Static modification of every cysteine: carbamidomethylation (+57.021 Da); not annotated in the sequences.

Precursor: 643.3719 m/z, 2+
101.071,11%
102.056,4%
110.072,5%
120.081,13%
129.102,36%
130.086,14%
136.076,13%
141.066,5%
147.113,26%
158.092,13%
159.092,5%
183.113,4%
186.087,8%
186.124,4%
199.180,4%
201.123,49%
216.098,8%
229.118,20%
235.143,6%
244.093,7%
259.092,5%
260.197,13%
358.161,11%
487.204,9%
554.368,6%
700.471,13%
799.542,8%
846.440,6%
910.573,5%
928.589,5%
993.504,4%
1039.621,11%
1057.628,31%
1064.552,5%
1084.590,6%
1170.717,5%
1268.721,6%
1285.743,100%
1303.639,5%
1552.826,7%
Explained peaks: y1 (147.11) | y2 (260.20) | y6 (700.47) | y7 (799.54) | y8 (928.59) | y9 (1057.63) | y10 (1170.72) | b2 (229.12) | b3 (358.16) | b4 (487.20) | y1-H2O (129.10) | y1-NH3 (130.09) | y8-H2O (910.57) | y9-H2O (1039.62) | a2 (201.12) | parent (1285.74) | int EE (259.09) | imm(Q) (101.07) | imm(E) (102.06)
Peptide candidates:
1. DIEEVKQALLK - 99%
Formula: C57H100N14O19; Monoisotopic mass: 1284.7289 Da; Mass error: +0.3 ppm; Bonds covered: 7 of 10; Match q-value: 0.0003; Protein match: Nucleophosmin (NEMVEDRAFT_v1g241784, A7RZK8); Position in protein: 313-323; Taxon: Nematostella vectensis; Residues whose order the peaks leave open: K6-L9

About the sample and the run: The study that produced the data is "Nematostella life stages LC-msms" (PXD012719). Biological source: Nematostella vectensis. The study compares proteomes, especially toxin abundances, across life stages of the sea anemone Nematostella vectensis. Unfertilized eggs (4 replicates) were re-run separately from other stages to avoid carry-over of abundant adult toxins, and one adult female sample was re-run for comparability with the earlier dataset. Enzymatic digestion was performed using trypsin. Data were collected on Q Exactive. Fragments with a clear isotope pattern were recalculated as singly charged ions.